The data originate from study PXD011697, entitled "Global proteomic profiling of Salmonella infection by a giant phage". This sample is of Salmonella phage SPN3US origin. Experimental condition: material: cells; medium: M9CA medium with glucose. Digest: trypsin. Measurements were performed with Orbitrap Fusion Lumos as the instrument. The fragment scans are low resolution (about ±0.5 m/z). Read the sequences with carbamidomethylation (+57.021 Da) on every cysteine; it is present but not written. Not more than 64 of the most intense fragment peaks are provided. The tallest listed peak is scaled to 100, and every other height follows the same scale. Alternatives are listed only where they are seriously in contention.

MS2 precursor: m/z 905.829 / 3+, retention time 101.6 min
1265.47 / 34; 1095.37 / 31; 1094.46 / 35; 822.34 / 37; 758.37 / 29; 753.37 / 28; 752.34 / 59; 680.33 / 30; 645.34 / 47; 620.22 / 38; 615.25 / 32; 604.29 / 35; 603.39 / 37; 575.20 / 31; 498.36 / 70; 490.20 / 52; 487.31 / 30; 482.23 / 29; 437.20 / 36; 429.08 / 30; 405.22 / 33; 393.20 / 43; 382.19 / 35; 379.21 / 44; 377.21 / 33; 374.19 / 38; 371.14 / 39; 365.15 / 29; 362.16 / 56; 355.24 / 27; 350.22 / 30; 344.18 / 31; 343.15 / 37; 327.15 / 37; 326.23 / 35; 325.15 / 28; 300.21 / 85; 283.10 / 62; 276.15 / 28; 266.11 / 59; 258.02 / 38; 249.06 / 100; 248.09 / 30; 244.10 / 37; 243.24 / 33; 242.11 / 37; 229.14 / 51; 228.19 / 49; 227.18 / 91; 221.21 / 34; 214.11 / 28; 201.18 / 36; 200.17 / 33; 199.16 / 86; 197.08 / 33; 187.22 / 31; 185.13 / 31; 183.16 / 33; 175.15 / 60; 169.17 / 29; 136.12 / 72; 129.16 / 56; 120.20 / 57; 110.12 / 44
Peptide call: QHLAGLISAAYVNIAVNEVHQLAQR - probable, 90%
Mods: none
Calculated monoisotopic mass: 2714.4616 Da
Share of listed intensity explained: 22%
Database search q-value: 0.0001
Measured neutral mass: 2714.465 Da
Peak annotations: 110.12 [imm H] | 136.12 [imm Y] | 175.15 [y1+] | 248.09 [b2-H2O+] | 266.11 [b2+] | 374.19 [y3+] | 379.21 [b3+] | 482.23 [b10++] | 487.31 [y4+] | 615.25 [y5+] | 680.33 [y12-H2O++] | 752.34 [y6+] | 753.37 [y6+ isotope] | 1094.46 [y9+]